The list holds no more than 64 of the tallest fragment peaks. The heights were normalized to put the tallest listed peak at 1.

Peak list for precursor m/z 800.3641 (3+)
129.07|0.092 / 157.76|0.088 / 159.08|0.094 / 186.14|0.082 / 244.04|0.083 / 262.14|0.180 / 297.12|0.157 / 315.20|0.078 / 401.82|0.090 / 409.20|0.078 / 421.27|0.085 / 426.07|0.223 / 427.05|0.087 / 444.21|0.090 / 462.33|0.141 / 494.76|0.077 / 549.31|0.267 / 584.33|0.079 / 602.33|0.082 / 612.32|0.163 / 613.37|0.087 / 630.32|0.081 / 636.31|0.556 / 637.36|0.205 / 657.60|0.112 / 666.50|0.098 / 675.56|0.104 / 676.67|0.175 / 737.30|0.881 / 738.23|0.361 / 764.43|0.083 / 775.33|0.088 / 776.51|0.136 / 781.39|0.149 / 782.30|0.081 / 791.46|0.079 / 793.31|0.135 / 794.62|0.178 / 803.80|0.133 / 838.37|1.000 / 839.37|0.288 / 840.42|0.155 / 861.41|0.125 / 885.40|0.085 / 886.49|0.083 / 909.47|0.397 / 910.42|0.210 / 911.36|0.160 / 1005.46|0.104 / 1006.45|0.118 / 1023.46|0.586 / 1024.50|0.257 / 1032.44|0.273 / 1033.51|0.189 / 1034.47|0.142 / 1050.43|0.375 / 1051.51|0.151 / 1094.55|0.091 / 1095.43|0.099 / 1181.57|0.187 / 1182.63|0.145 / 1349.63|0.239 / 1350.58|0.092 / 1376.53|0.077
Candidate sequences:
  EANEWYKEPASANATTSSAESR 99%
PTMs: none; Backbone bonds with an ion: 15 of 21; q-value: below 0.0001; Protein: 4-diphosphocytidyl-2-C-methyl-D-erythritol kinase, chloroplastic (ISPE, O81014); Protein positions: 358-379
Matched peaks:
  159.08 imm W
  262.14 y2
  297.12 b3-H2O
  315.20 b3
  426.07 b4-H2O
  427.05 b4-H2O M+1
  444.21 b4
  462.33 y4
  549.31 y5
  612.32 b5-H2O
  613.37 b5-H2O M+1
  630.32 b5
  636.31 y6
  637.36 y6 M+1
  666.50 y14-H2O^2
  675.56 y14^2
  737.30 y7
  738.23 y7 M+1
  775.33 b6-H2O
  781.39 b14^2
  793.31 b6
  794.62 prec-H2O^3
  803.80 y16^2
  838.37 y8
  839.37 y8 M+1
  885.40 y17^2
  909.47 y9
  910.42 y9 M+1
  1006.45 y10-NH3
  1023.46 y10
  1024.50 y10 M+1
  1032.44 b8-H2O
  1033.51 b8-H2O M+1
  1050.43 b8
  1051.51 b8 M+1
  1094.55 y11
  1181.57 y12
  1182.63 y12 M+1
  1349.63 y14
  1350.58 y14 M+1
  1376.53 b12

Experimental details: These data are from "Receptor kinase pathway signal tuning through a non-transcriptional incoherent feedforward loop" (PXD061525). Sample origin: Arabidopsis thaliana. Sample details: treatment: CLE45 peptide; material: roots; dose: 20 nM; time: 3 h treatment; extract: anti-GFP immunoprecipitate, gel lane 15-250 kDa. Digestion of the proteins employed trypsin. MS/MS acquired on Orbitrap Fusion. Fragment m/z values are accurate only to about 0.5.